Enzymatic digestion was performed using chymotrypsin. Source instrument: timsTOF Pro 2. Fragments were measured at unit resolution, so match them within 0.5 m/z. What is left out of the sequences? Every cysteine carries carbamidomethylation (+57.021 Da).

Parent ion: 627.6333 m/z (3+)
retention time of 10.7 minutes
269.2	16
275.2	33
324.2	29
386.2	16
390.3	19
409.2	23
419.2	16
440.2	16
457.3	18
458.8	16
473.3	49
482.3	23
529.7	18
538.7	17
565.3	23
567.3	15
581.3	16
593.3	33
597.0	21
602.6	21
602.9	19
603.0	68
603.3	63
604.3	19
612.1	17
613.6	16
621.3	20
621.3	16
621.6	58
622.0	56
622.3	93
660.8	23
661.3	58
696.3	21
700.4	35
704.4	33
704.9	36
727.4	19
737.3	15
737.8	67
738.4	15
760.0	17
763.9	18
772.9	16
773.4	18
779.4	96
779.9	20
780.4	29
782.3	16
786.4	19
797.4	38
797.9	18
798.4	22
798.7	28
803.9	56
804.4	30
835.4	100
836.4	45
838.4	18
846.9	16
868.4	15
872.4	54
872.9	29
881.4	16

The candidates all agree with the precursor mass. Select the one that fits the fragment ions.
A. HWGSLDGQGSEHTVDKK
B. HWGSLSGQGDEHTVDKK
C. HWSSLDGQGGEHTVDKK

HWGSLDGQGSEHTVDKK, listed as A.

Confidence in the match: 0.99
Explained peaks:
y15(2+) 779.4
precursor-18(3+) 621.6
b15(2+) 803.9
y16(2+) 872.4
y2 275.2
y11(2+) 593.3
b2 324.2
b6 696.3
y3 390.3
y6 727.4
y7-18 838.4
b8 881.4
b5 581.3